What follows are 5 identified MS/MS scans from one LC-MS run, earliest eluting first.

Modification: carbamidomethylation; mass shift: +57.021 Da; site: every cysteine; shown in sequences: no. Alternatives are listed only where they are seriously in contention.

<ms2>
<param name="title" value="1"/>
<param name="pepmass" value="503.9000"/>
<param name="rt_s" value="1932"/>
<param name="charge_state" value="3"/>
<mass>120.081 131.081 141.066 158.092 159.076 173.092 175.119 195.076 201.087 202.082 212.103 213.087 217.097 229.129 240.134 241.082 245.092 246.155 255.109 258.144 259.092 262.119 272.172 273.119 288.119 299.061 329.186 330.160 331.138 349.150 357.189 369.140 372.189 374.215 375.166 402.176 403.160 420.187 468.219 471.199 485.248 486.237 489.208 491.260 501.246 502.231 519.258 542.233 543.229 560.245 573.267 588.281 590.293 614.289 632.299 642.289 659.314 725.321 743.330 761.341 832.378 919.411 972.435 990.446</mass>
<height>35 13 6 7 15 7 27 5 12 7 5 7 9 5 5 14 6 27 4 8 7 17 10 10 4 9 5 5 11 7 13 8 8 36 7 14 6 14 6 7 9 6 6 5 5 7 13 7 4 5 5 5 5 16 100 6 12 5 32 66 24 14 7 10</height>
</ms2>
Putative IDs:
1. FNSAVASAEEEQAR isolated at M+1 (0.90)
Formula: C62H97N19O25
Fragment annotation:
  632.30 y5
  761.34 y6
  374.22 y3
  120.08 immonium F
  743.33 y6-H2O
  175.12 y1
  246.16 y2
  832.38 y7
  262.12 b2
  614.29 y5-H2O
  159.08 int SA
  420.19 b4
  241.08 int EE-H2O
  919.41 y8
  402.18 b4-H2O
  357.19 y3-NH3
  519.26 b5
  131.08 int SA-CO
  659.31 b7-H2O
  201.09 int AE
  331.14 b3-H2O
  273.12 int NSA
  990.45 y9
  485.25 y4-H2O
  372.19 int NSAV
  258.14 int SAV
  349.15 b3
  259.09 int EE
  173.09 int AE-CO
  202.08 int NS
  972.44 y9-H2O
  502.23 b5-NH3
  158.09 y1-NH3
  245.09 b2-NH3
  403.16 b4-NH3
  141.07 int SA-H2O
  573.27 b6-NH3
  590.29 b6
  501.25 b5-H2O
  240.13 int SAV-H2O
  229.13 y2-NH3
  491.26 a5
  255.11 int NSA-H2O
  288.12 int SAE

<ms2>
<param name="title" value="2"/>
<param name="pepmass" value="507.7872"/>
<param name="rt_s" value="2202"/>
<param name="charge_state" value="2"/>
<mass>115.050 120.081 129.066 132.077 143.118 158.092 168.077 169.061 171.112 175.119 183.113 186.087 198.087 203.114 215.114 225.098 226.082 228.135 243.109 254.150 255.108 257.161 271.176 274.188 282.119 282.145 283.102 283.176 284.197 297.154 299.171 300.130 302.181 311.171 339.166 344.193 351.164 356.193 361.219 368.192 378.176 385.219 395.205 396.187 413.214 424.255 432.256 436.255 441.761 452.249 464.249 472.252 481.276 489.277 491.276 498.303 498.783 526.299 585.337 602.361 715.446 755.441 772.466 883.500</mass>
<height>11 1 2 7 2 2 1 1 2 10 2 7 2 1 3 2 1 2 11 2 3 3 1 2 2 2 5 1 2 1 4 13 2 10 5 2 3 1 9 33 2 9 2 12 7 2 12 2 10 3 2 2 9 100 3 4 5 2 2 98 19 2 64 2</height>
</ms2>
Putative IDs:
1. GGQGLLGASVR (0.99)
Formula: C42H75N15O14
Fragment annotation:
  489.28 y5
  602.36 y6
  772.47 y8
  715.45 y7
  300.13 b4
  432.26 y4
  396.19 b5-NH3
  243.11 b3
  115.05 b2
  175.12 y1
  441.76 y9-H2O^2+
  361.22 y3
  385.22 a5
  186.09 int GQ
  413.21 b5
  498.78 precursor-H2O^2+
  283.10 b4-NH3
  299.17 int QGL
  498.30 a6
  215.11 a3
  257.16 y2-NH3
  526.30 b6
  171.11 int GL
  274.19 y2
  395.21 b5-H2O
  883.50 y9-NH3
  472.25 y5-NH3
  284.20 int GLL
  585.34 y6-NH3
  282.12 b4-H2O
  344.19 y3-NH3
  158.09 y1-NH3
  755.44 y8-NH3
  225.10 b3-H2O
  143.12 int GL-CO
  129.07 int GA
  356.19 int GQGL
  226.08 b3-NH3

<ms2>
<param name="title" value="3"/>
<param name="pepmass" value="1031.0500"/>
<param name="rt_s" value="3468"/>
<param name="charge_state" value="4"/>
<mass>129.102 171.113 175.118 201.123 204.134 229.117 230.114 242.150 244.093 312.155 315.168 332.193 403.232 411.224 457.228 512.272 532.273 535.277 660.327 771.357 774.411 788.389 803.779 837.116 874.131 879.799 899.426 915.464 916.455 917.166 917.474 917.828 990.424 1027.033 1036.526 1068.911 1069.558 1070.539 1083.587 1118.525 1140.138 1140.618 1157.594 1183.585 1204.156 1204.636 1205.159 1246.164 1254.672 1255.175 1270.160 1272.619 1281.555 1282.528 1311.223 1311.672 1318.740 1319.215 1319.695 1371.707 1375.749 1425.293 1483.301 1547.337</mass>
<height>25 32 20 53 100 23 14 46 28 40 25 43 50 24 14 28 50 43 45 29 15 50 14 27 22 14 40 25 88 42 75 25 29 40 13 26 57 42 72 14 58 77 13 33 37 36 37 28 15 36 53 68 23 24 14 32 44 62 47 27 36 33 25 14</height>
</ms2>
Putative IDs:
1. VAAYQQLTSEKEVLHNQLLLQTQLVDQLQQQEAQGK isolated at M+1 (0.85)
Formula: C179H295N51O60
Fragment annotation:
  204.13 y2
  916.46 y8
  1083.59 b19^2+
  1272.62 y11
  1140.14 b20^2+
  201.12 int EV-CO
  788.39 y7
  403.23 y4
  532.27 y5
  242.15 b3
  660.33 y6
  332.19 y3
  917.17 b24^3+
  899.43 y8-NH3
  1027.03 b18^2+
  1204.16 b21^2+
  1255.18 b22^2+ isotope
  171.11 b2
  771.36 y7-NH3
  244.09 int DQ
  1246.16 b22-NH3^2+
  1371.71 y12
  1068.91 b28^3+
  129.10 y1-H2O
  315.17 y3-NH3
  229.12 int EV
  774.41 b7
  1254.67 b22^2+
  230.11 int QT
  1157.59 y10

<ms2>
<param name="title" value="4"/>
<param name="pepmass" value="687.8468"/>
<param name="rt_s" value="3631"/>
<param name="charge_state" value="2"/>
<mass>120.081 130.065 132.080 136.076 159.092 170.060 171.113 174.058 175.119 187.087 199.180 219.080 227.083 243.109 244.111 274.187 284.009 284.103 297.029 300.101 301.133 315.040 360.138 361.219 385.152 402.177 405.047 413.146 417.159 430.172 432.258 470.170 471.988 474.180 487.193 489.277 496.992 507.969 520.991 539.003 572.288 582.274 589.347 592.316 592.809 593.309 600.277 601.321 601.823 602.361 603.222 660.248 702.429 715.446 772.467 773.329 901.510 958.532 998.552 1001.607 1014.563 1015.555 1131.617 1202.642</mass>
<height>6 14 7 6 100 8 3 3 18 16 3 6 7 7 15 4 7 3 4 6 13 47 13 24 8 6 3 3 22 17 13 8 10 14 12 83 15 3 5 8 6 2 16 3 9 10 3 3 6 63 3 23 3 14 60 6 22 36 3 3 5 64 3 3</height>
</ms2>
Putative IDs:
1. [Carbamyl]-MWGGQGLLGASVR (0.99)
Formula: C59H95N19O17S
Fragment annotation:
  159.09 immonium W
  489.28 y5
  602.36 y6
  772.47 y8
  361.22 y3
  660.25 b6
  175.12 y1
  715.45 y7
  432.26 y4
  243.11 int GGQ
  1014.56 y11
  274.19 y2
  171.11 int GL
  592.32 y12-NH3^2+

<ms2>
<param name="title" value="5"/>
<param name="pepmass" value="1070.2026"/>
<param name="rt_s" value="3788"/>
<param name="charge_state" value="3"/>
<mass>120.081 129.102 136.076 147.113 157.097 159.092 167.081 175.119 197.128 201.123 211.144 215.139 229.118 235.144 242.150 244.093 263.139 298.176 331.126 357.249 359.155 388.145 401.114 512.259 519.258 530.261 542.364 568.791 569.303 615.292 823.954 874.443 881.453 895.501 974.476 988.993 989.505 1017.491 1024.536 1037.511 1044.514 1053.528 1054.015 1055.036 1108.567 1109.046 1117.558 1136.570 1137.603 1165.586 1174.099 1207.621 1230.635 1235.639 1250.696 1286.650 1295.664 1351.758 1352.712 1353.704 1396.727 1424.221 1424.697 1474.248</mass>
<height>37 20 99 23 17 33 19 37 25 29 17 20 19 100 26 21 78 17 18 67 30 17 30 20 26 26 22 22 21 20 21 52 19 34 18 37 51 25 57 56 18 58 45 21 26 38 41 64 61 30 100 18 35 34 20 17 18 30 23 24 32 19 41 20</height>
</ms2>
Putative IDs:
1. YVVGSDQILQESEDFFTLIESHEGKPLK (0.99)
Formula: C145H222N34O48
Fragment annotation:
  235.14 a2
  1174.10 y20^2+
  136.08 immonium Y
  263.14 b2
  357.25 y3
  1053.53 y18^2+
  1024.54 y9
  1117.56 y19^2+
  1109.05 y19-NH3^2+
  120.08 immonium F
  988.99 y17^2+
  1230.64 y21^2+
  895.50 y8
  359.16 int VGSD
  1351.76 y12
  1165.59 y20-NH3^2+
  1108.57 y19-H2O^2+
  242.15 int QI
  197.13 int TL-H2O
  147.11 y1
  542.36 y5
  244.09 int DQ
  1250.70 y11
  215.14 int TL
  129.10 y1-H2O
  1424.22 y25^2+
  1044.51 y18-H2O^2+
  331.13 int SDQ
  211.14 int PL
  157.10 int VG
  388.15 int GSDQ

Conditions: Taxonomy: Homo sapiens. Precursors were fragmented using HCD.